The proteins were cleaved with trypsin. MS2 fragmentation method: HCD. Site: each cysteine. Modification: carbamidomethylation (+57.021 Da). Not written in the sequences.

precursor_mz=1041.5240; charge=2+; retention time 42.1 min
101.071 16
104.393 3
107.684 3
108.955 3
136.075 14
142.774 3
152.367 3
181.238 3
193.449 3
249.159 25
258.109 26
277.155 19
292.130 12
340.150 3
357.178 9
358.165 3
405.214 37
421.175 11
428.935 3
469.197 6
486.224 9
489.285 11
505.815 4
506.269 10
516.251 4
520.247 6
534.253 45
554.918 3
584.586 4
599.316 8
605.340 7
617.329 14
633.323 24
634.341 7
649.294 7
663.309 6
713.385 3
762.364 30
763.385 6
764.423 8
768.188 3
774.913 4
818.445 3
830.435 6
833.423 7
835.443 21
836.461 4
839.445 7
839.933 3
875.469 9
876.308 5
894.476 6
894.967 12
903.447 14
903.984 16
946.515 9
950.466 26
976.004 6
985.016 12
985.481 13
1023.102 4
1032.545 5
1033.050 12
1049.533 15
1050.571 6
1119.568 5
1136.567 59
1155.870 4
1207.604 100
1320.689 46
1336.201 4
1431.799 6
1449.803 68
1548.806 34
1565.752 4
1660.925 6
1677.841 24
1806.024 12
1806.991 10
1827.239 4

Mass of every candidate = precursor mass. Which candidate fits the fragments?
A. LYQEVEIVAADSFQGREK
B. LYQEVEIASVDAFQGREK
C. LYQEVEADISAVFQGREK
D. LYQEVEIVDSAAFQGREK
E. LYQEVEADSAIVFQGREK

The answer is B, LYQEVEIASVDAFQGREK. Matches among the b and y ions: 13 for A, 17 for B, 12 for C, 14 for D and 12 for E.

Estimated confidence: 99%
Matched peaks: 489.285 y4, 617.329 y5, 835.443 y7, 950.466 y8, 1049.533 y9, 1136.567 y10, 1207.604 y11, 1320.689 y12, 1548.806 y14, 774.913 y14 2+, 1677.841 y15, 903.447 y16 2+, 277.155 b2, 405.214 b3, 534.253 b4, 633.323 b5, 762.364 b6, 599.316 y5-H2O, 516.251 b4-H2O, 249.159 a2, 258.109 int(QE), 292.130 int(YQ), 357.178 int(QEV), 421.175 int(YQE), 101.071 imm. Q, 136.075 imm. Y